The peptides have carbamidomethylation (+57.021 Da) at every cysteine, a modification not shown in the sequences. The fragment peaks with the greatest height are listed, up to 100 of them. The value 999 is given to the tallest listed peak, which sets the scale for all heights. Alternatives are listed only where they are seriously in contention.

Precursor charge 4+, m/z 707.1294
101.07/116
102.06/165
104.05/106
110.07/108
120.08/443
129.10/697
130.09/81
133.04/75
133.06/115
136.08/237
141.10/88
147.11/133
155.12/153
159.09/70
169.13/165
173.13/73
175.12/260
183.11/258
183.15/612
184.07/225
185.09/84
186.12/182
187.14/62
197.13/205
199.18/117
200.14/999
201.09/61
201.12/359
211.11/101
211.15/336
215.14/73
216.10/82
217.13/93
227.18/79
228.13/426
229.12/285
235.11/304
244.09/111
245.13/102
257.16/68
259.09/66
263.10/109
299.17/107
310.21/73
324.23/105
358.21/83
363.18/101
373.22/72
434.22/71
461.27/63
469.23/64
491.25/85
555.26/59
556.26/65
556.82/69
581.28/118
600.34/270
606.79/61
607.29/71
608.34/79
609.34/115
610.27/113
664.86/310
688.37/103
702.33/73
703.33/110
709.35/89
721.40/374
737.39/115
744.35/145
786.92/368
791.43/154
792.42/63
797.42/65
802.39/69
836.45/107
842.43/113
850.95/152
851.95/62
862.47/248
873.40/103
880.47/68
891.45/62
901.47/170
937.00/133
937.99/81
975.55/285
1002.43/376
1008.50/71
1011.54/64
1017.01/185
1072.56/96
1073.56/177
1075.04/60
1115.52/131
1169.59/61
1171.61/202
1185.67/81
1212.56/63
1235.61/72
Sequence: NIAGKPVICATQMLESMIKNPRPTR (confident)
PTMs: only the fixed ones | Elemental formula: C120H209N37O35S3 | Calculated mass: 2824.4874 Da | Error: +0.4 ppm | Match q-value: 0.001 | Protein match: Pyruvate kinase (ace-8, Q7RVA8) | Protein positions: 301-325 | Organism: Neurospora crassa | Observed mass: 2824.488 Da | Cleavage: one end was not made by the enzyme
Marked peaks: y1 (175.12); y3 (373.22); y9(2+) (556.82); y10(2+) (600.34); y11(2+) (664.86); y12(2+) (721.40); y13(2+) (786.92); y14(2+) (850.95); y15(2+) (901.47); y16(2+) (937.00); y17(2+) (1017.01); y18(2+) (1073.56); y20(2+) (1171.61); b2 (228.13); b3 (299.17); y5-NH3 (609.34); y14-NH3(2+) (842.43); y17-NH3(2+) (1008.50); b2-NH3 (211.11); a2 (200.14); internal AGK (257.16); internal PVI (310.21); imm(Q) (101.07); imm(E) (102.06); imm(M) (104.05); imm(C(cam)) (133.04)

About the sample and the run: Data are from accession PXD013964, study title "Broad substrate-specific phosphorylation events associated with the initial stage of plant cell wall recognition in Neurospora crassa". Biological source: Neurospora crassa. Conditions of this sample: strain: FGSC 2489; genotype: wild type; medium: Vogel's salts, pre-grown on 2% sucrose; treatment: D-xylose; dose: 2 mM; time: 2 minute. The peptides come from proteins digested with trypsin. Run on Q Exactive.